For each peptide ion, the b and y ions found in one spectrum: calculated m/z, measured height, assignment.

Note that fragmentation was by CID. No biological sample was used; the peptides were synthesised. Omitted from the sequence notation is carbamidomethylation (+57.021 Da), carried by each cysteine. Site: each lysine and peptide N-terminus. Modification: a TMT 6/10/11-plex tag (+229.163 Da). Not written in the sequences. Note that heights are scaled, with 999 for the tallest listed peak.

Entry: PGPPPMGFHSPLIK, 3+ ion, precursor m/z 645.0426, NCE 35
350.252 20 y(4)++
376.276 180 y(1)
384.244 50 b(2)
393.768 10 y(5)++
462.297 30 y(6)++
481.297 20 b(3)
489.360 130 y(2)
564.342 20 y(8)++
574.300 470 b(9)++
578.350 50 b(4)
602.444 110 y(3)
617.816 999 b(10)++
666.342 20 b(11)++
699.497 909 y(4)
722.884 110 b(12)++
775.442 50 y(12)++
779.426 90 b(13)++
786.529 300 y(5)
806.443 70 b(6)
863.465 100 b(7)
923.588 20 y(6)
1010.533 320 b(8)
1147.592 20 b(9)

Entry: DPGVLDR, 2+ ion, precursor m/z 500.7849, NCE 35
175.119 170 y(1)
345.197 879 b(1)
598.340 120 b(4)
656.373 999 y(6)
711.424 70 b(5)
826.451 360 b(6)

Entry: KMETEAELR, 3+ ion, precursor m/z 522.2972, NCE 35
175.119 60 y(1)
288.203 529 y(2)
294.218 20 b(1)++
359.738 20 b(2)++
424.259 90 b(3)++
474.783 30 b(4)++
488.283 50 y(4)
489.732 10 y(8)++
539.304 190 b(5)++
574.823 150 b(6)++
617.325 30 y(5)
639.344 999 b(7)++
695.886 200 b(8)++
718.469 50 b(2)
847.511 10 b(3)
978.456 10 y(8)

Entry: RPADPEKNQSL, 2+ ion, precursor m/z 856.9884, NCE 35
386.271 60 b(1)
554.361 10 b(3)
626.874 20 b(7)++
669.388 959 b(4)
683.896 20 b(8)++
747.925 40 b(9)++
791.441 30 b(10)++
818.493 60 y(5)
895.484 30 b(6)
1044.589 999 y(7)
1327.706 60 y(10)

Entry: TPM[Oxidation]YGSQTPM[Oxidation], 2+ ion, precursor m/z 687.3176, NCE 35
263.106 480 y(2)
331.218 30 b(1)
364.154 130 y(3)
492.212 20 y(4)
575.306 40 b(3)
579.244 30 y(5)
636.266 30 y(6)
738.369 30 b(4)
795.391 30 b(5)
799.329 40 y(7)
882.423 40 b(6)
1010.481 190 b(7)
1043.417 50 y(9)
1111.529 999 b(8)
1208.582 20 b(9)

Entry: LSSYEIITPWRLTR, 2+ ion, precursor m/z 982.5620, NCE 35
343.254 143 b(1)
389.251 57 y(3)
430.286 114 b(2)
517.318 143 b(3)
545.352 29 y(4)
578.353 29 y(9)++
680.382 200 b(4)
724.406 57 y(11)++
767.922 171 y(12)++
788.440 257 b(11)++
809.424 999 b(5)
811.438 314 y(13)++
828.484 228 y(6)
844.982 86 b(12)++
895.506 342 b(13)++
922.508 628 b(6)
929.532 200 y(7)
1035.592 457 b(7)
1042.616 114 y(8)
1136.640 342 b(8)
1155.700 228 y(9)
1284.742 57 y(10)
1419.772 86 b(10)
1447.806 57 y(11)
1534.838 57 y(12)
1575.873 57 b(11)
1621.870 57 y(13)
1790.005 200 b(13)

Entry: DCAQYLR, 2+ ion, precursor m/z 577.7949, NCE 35
175.119 140 y(1)
288.203 80 y(2)
345.197 390 b(1)
451.266 60 y(3)
505.228 260 b(2)
650.362 160 y(5)
704.323 999 b(4)
810.393 789 y(6)
867.387 959 b(5)
980.471 529 b(6)

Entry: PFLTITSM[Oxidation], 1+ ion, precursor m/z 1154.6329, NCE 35
474.291 160 b(2)
587.375 350 b(3)
688.423 629 b(4)
801.507 999 b(5)
902.555 899 b(6)
989.587 519 b(7)

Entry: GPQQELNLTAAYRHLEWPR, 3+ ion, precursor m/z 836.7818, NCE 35
272.172 30 y(2)
287.192 30 b(1)
419.222 10 y(6)++
458.251 280 y(3)
512.303 80 b(3)
578.804 20 y(8)++
587.294 40 y(4)
614.323 20 y(9)++
640.362 80 b(4)
649.841 20 y(10)++
700.378 70 y(5)
756.907 50 y(12)++
769.404 210 b(5)
813.929 30 y(13)++
870.471 190 y(14)++
882.488 90 b(6)
904.984 60 b(14)++
934.992 30 y(15)++
961.526 150 b(15)++
993.538 10 y(7)
996.531 110 b(7)
999.021 50 y(16)++
1026.047 999 b(16)++
1063.051 10 y(17)++
1109.615 40 b(8)
1111.577 250 y(18)++
1119.087 190 b(17)++
1156.601 10 y(8)
1167.613 150 b(18)++
1210.663 70 b(9)
1281.700 60 b(10)
1298.675 10 y(10)
1352.737 20 b(11)
1515.800 50 b(12)